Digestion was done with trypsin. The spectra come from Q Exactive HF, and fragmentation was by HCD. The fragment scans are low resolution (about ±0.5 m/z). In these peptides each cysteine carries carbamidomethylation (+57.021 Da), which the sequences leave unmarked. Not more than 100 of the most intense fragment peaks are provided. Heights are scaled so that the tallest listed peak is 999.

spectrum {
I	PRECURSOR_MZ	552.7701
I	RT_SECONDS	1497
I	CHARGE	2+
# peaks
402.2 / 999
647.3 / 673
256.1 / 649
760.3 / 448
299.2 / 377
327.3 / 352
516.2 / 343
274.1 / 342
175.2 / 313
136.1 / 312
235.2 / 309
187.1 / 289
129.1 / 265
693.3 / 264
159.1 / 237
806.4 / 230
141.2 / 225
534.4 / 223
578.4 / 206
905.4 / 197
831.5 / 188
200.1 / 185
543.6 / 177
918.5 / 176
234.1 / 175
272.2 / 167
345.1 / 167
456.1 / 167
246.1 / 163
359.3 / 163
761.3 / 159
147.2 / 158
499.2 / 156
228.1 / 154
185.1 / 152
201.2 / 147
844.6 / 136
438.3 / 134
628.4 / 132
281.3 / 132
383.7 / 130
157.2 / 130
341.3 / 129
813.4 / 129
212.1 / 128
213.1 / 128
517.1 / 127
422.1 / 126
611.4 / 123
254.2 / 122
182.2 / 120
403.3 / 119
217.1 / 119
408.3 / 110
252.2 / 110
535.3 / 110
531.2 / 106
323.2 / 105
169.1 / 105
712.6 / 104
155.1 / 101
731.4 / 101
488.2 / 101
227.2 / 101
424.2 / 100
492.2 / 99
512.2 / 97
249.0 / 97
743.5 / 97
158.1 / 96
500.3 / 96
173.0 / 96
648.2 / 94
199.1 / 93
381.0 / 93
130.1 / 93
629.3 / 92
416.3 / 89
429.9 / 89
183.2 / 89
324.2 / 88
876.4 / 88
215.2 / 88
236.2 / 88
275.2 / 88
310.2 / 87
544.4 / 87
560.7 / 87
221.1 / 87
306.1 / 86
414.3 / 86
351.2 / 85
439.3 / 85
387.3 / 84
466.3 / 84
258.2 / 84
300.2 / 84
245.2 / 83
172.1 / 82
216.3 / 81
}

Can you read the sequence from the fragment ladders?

The neutral mass of the precursor (m/z 552.7701, 2+) is 1103.526 Da.

y series, C-terminal residue first, counted from water plus a proton (19.018):
y1 147.2: +128.2 = K/Q
y2 234.1: +86.9 = S
y4 402.2: +168.1 = a gap (could be A + P, in either order)
y5 516.2: +114.0 = N
y6 647.3: +131.1 = M
y7 760.3: +113.0 = L/I
y9 918.5: +158.2 = a gap (could be A + S, or G + T, in either order)
Interval from the last y ion to the full peptide (MH+): 186.0 = a gap (could be W, or A + D, or E + G, or S + V, in either order)

We read the b series from the N-terminus, starting from a proton (1.007):
b? 187.1: +186.1 = a gap (could be W, or A + D, or E + G, or S + V, in either order)
b? 274.1: +87.0 = S
b? 345.1: +71.0 = A

So far the sequence reads {186.1}SALMN{168.1}S(K/Q), with masses in place of the unread parts. Mass does not tell L from I, so L stands for either.

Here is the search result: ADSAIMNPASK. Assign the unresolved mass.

AD weighs 186.064, for the gap of 186.1.
PA weighs 168.090, for the gap of 168.1.
The whole peptide comes to 1103.528 Da, against 1103.526 measured.

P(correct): 99%
Peak annotations: 147.2 [y1 +K]; 234.1 [y2 +S]; 402.2 [y4 +PA]; 516.2 [y5 +N]; 647.3 [y6 +M]; 760.3 [y7 +I]; 918.5 [y9 +SA]; 187.1 [b2 +AD]; 274.1 [b3 +S]; 345.1 [b4 +A]; 129.1 [y1-H2O]; 217.1 [y2-NH3]; 169.1 [b2-H2O]; 256.1 [b3-H2O]; 159.1 [a2]; 246.1 [a3]; 403.3 [y4 13C]; 517.1 [y5 13C]; 648.2 [y6 13C]; 761.3 [y7 13C]